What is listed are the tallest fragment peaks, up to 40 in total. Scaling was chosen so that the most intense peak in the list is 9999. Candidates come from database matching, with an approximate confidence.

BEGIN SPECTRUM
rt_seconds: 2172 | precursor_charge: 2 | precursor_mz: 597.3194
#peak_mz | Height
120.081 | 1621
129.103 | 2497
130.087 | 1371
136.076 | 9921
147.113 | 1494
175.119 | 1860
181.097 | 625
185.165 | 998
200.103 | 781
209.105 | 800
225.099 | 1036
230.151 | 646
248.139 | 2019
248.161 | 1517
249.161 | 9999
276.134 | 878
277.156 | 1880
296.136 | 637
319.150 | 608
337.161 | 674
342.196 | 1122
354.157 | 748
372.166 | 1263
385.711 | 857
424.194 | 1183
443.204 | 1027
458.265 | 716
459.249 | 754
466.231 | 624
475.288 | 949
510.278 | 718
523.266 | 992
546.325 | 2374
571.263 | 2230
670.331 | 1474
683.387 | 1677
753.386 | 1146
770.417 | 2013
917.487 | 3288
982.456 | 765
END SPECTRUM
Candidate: YIFSHAQVTK - 0.99
Elemental formula: C56H84N14O15
Source protein: Acetyl-CoA carboxylase 1 (ACACA, Q13085)
Protein positions: 1027-1036
Measured neutral mass: 1192.624 Da
Specificity: one end was not made by the enzyme
Fragment annotation: 120.081 -> imm. F, 129.103 -> y(1)-H2O, 130.087 -> y(1)-NH3, 136.076 -> imm. Y, 147.113 -> y(1), 200.103 -> internal-AQ, 209.105 -> internal-HA, 225.099 -> internal-SH, 230.151 -> y(2)-H2O, 248.161 -> y(2), 249.161 -> a(2), 277.156 -> b(2), 296.136 -> internal-SHA, 337.161 -> internal-HAQ, 342.196 -> y(6) 2+, 354.157 -> internal-FSH-H2O, 372.166 -> internal-FSH, 385.711 -> y(7) 2+, 424.194 -> internal-SHAQ, 443.204 -> internal-FSHA, 458.265 -> y(4)-NH3, 459.249 -> y(8) 2+, 475.288 -> y(4), 546.325 -> y(5), 683.387 -> y(6), 753.386 -> y(7)-NH3, 770.417 -> y(7), 917.487 -> y(8)

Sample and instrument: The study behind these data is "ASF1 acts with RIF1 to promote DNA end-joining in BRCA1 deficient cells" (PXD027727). Organism(s): Homo sapiens. Tandem affinity purification-mass spectrometry was used to find proteins bound to RIF1, a DNA end-joining factor acting downstream of 53BP1. SFB-tagged endogenous RIF1 (CRISPR knock-in) was purified from soluble and chromatin fractions of 293T cells. Reverse purifications used overexpressed SFB-tagged ASF1A or ASF1B. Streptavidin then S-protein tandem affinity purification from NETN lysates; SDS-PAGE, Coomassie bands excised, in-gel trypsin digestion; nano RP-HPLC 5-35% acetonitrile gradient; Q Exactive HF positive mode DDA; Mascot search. Sample conditions: strain: HEK293T; material: cells; genotype: SFB tag knock-in at endogenous RIF1 N-terminus; treatment: bait: SFB-RIF1; extract: soluble fraction, tandem affinity purification. Proteins were proteolysed with trypsin. The fragmentation method was HCD, and the measurements were made on Q Exactive HF.